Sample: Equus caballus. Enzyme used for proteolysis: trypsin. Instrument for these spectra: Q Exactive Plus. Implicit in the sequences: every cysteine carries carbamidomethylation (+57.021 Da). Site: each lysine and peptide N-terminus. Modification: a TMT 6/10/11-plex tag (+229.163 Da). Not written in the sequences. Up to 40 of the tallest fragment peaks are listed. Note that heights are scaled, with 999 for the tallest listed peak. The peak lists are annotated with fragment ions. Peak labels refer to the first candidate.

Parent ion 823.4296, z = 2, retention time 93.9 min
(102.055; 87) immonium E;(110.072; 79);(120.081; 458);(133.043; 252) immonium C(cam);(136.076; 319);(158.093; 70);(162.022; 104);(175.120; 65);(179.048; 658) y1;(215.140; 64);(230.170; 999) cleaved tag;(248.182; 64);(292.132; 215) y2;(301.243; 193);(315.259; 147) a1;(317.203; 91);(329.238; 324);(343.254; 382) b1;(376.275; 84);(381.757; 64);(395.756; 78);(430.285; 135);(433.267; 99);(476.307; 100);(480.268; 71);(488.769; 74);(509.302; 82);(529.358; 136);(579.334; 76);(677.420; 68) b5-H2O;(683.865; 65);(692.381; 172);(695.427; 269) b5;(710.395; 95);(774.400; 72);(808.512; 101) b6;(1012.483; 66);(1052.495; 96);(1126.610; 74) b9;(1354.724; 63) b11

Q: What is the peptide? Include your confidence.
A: LPPGTIGTCVELC (99%)

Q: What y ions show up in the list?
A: y1 and y2.

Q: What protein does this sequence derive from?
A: WAP domain-containing protein (LOC102148710, A0A3Q2KWM2), residues 113 to 125.